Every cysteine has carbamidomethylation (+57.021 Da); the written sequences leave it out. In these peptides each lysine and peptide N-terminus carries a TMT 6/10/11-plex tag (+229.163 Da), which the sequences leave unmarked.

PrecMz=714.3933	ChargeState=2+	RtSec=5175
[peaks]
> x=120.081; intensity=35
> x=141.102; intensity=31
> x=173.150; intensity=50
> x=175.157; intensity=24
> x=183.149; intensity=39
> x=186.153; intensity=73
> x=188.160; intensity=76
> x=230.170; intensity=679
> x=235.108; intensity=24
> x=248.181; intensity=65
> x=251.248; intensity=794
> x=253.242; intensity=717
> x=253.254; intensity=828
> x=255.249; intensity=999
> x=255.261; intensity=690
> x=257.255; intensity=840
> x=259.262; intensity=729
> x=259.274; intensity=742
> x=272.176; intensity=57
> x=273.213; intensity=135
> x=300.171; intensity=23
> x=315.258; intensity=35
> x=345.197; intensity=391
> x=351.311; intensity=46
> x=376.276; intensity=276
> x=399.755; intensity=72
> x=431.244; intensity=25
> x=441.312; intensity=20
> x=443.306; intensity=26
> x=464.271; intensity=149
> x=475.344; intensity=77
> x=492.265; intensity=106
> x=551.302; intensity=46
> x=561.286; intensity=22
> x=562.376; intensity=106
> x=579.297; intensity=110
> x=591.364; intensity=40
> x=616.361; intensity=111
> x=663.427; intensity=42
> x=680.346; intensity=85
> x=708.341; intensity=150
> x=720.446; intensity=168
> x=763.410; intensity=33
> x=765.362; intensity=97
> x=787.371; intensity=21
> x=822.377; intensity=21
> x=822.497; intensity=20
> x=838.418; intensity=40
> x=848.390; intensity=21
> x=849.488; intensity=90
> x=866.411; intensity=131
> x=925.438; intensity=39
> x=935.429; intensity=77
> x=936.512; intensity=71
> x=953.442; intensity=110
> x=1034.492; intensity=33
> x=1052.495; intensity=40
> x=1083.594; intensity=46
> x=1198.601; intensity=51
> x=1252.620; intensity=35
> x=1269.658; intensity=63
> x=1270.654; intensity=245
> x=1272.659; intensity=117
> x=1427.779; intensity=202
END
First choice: DFSEGTSVK
Match confidence: 0.99
Runners-up: none in contention
Modifications: only the fixed ones; Intensity explained: 29%; Neutral mass: 1426.772 Da
Fragment annotation: 376.276 y1; 475.344 y2; 562.376 y3; 663.427 y4; 720.446 y5; 849.488 y6; 936.512 y7; 1083.594 y8; 345.197 b1; 492.265 b2; 579.297 b3; 708.341 b4; 765.362 b5; 866.411 b6; 953.442 b7; 561.286 b3-18; 935.429 b7-18; 1034.492 b8-18; 464.271 a2; 551.302 a3; 680.346 a4; 838.418 a6; 1427.779 precursor; 120.081 imm. F; 230.170 whole tag

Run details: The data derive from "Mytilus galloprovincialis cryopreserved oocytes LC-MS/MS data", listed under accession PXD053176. The sample material stems from Mytilus galloprovincialis. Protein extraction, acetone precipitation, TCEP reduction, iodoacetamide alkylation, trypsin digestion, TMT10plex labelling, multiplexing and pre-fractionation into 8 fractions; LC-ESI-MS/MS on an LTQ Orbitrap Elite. Experimental condition: material: oocytes; multiplexed conditions: seawater control, DMSO 1.5 M, ethylene glycol 1.5 M, each cryoprotectant with flash freezing or monitored slow freezing; fraction: 4. enzyme=trypsin. The mass spectrometer was LTQ Orbitrap Elite.